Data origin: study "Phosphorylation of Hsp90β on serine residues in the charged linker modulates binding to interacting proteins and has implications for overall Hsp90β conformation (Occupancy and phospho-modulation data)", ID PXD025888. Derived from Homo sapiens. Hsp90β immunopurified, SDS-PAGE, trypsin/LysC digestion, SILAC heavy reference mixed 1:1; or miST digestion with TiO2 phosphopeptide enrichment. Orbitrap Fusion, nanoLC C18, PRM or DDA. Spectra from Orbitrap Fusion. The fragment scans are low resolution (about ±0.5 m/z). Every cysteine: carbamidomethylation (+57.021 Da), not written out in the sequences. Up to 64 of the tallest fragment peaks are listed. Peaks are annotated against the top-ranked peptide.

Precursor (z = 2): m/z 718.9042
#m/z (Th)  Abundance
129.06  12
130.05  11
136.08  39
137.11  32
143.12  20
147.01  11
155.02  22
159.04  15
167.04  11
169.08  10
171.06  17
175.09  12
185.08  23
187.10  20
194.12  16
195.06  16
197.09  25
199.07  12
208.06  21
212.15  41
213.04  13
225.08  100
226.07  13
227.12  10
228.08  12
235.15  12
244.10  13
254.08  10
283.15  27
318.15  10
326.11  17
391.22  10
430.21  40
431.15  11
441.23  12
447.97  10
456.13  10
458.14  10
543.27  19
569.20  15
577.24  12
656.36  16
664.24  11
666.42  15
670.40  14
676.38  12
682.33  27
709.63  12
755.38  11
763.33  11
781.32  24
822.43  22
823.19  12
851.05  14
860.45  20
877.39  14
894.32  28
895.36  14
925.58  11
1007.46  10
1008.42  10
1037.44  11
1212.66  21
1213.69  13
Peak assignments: y1 +K[Label:13C(6)15N(2)] at 155.02, y2 +G at 212.15, y3 +A at 283.15, y4 +F at 430.21, y5 +I at 543.27, y6 +L at 656.36, y7 +V at 755.38, y11 at 1212.66, b2 +SH at 225.08, b3 +T at 326.11, b4 +D at 441.23, b5 +Q at 569.20, b6 +L at 682.33, b7 +V at 781.32, b8 +L at 894.32, b9 +I at 1007.46, y2-H2O at 194.12, b6-H2O at 664.24, b7-H2O at 763.33, b8-NH3 at 877.39, a2 at 197.09, y4 13C at 431.15, b8 13C at 895.36, y11 13C at 1213.69
Match: SHTDQLVLIFAGK[Label:13C(6)15N(2)]
Confidence: secure
Modifications: a heavy SILAC label on K13
Molecular formula: C59[13C]6H105N15[15N]2O19
Monoisotopic mass: 1435.7915 Da
Error: +1.7 ppm
Bonds covered: 11 of 12
Source protein: Ubiquilin-1 (UBQLN1, Q9UMX0)
Protein positions: 71-83
Taxon: Homo sapiens
Neutral mass: 1435.794 Da
Stretches of unproven order: S1-H2